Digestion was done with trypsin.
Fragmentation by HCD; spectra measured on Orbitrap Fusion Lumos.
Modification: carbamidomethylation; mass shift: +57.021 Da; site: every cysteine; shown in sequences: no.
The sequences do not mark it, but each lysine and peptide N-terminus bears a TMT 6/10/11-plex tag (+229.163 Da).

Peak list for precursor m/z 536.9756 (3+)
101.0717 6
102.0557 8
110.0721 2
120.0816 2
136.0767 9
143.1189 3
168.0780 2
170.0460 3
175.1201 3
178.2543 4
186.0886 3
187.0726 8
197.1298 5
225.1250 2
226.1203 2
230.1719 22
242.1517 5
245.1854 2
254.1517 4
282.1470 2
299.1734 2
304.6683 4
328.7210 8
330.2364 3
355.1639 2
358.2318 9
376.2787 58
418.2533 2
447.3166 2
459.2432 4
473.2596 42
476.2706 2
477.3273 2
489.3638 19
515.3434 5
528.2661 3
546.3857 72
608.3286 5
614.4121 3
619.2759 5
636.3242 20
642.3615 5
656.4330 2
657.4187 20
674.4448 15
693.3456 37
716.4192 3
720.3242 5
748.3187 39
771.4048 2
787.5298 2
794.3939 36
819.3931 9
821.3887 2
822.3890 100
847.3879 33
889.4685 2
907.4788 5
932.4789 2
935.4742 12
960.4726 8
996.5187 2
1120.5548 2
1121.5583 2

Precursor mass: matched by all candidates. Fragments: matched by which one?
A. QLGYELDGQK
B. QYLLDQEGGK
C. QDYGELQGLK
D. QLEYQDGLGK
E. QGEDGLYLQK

Option C, QDYGELQGLK. Matching b and y ions: 2 for A, 2 for B, 13 for C, 3 for D and 2 for E.

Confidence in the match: 0.99
Annotation:
822.3890,b5
546.3857,y3
376.2787,y1
473.2596,b2
693.3456,b4
794.3939,a5
230.1719,whole tag
636.3242,b3
657.4187,y4-NH3
489.3638,y2
674.4448,y4
935.4742,b6
136.0767,imm Y
358.2318,b1
102.0557,imm E
187.0726,int GE
101.0717,imm Q
242.1517,int LQ
907.4788,a6
608.3286,a3
330.2364,a1
186.0886,int QG
656.4330,y4-H2O
1121.5583,b8+i
1120.5548,b8
299.1734,int LQG
787.5298,y5
245.1854,y2²⁺